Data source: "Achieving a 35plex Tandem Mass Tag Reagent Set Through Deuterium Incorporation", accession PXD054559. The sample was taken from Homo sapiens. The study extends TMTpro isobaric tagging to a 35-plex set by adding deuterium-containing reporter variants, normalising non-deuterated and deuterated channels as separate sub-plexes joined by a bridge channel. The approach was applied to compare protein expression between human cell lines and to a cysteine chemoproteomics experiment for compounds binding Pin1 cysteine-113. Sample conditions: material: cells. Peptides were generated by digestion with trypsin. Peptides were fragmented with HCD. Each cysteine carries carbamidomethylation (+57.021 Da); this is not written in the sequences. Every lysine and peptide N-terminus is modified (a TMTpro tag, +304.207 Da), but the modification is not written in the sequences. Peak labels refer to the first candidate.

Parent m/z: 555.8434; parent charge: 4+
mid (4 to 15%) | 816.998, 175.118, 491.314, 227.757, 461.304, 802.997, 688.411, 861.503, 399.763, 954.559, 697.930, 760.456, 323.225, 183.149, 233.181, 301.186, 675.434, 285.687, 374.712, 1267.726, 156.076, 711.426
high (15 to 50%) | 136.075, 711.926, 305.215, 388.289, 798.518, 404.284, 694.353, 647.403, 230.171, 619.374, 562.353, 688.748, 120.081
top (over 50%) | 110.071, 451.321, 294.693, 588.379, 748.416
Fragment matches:
* 451.321 = y1 +K
* 588.379 = y2 +H
* 294.693 = y2++
* 798.518 = y4 +PL
* 399.763 = y4++
* 404.284 = b1 +V
* 491.314 = b2 +S
* 619.374 = b3 +Q
* 748.416 = b4 +E
* 861.503 = b5 +L
* 647.403 = b6++ +K
* 711.926 = b7++ +E
* 760.456 = b8++ +P
* 816.998 = b9++ +L
* 562.353 = KE internal
* 675.434 = ELK internal
* 110.071 = imm H
* 305.215 = intact tag
Call: VSQELKEPLHK 0.99
Chemical formula: C82[13C]21H173N19[15N]6O27 | Calculated monoisotopic mass: 2219.3459 Da | Mass error: -0.6 ppm | Intensity explained: 67% | Bonds covered: 10 of 10 | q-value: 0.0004 | Protein match: Bcl-2-like protein 13 (BCL2L13, Q9BXK5) | Location: 111-121 | Observed mass: 2219.344 Da | Residues the ladder does not order: none